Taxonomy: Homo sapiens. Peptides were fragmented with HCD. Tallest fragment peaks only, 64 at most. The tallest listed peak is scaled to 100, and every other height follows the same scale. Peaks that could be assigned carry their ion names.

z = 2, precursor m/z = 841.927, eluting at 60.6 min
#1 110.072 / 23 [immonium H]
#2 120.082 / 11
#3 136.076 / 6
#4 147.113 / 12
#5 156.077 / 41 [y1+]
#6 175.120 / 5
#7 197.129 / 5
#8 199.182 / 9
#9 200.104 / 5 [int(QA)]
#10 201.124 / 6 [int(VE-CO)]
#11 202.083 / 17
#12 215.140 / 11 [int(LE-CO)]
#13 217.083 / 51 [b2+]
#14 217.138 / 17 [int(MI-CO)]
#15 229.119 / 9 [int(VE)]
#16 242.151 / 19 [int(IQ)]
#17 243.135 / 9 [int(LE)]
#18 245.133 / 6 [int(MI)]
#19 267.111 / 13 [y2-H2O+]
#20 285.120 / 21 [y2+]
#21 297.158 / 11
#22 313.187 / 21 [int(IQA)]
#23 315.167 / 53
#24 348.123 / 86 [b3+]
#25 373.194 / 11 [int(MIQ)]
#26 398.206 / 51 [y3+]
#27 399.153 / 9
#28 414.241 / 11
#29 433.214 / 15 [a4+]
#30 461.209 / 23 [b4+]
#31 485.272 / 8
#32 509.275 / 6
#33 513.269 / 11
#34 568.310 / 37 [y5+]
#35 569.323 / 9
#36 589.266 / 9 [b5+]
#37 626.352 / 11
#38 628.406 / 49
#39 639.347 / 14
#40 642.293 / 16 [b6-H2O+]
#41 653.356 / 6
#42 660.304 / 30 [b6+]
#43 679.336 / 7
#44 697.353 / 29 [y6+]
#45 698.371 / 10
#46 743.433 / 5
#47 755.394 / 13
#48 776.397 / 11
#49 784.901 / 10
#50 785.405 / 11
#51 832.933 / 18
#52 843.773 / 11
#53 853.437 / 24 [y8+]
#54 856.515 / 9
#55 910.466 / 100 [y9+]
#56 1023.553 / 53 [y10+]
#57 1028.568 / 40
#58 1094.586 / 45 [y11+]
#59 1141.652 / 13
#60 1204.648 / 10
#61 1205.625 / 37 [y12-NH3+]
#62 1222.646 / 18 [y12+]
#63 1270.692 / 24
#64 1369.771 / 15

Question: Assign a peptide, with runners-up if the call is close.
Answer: {"TDMIQALGGVEGILEH": "very high"}

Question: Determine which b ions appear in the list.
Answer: b2, b3, b4, b5 and b6.